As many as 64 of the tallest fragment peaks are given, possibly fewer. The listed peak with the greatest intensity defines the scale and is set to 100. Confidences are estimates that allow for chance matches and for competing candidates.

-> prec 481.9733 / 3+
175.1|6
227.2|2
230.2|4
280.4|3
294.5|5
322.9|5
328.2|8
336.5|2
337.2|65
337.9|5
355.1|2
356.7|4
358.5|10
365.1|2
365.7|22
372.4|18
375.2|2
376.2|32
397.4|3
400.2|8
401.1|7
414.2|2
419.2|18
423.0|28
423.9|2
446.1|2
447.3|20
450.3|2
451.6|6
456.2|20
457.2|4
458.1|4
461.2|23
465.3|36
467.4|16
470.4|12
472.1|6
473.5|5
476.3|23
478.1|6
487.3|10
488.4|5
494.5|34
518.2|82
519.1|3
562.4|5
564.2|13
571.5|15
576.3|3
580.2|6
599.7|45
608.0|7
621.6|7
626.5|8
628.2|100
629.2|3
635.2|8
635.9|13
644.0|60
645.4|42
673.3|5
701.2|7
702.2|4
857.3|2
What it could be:
* (+229.16)-K(+229.16)GVTIPSQR (confidence 98%)
Calculated monoisotopic mass: 1442.8975 Da | Mass error: +0.4 ppm | Organism: Mus musculus | Observed mass: 1442.898 Da | Order taken from the database: K1-V3, P6-S7
Fragment matches:
ion	m/z
b4²⁺	423.0
prec-H2O³⁺	476.3
b3²⁺	372.4
b7²⁺	571.5
b5-H2O²⁺	470.4
y4	487.3
y1	175.1

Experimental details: The sample was taken from Mus musculus. Proteins were cut into peptides with trypsin. Fragmentation used: CID. Fragments were measured at unit resolution, so match them within 0.5 m/z.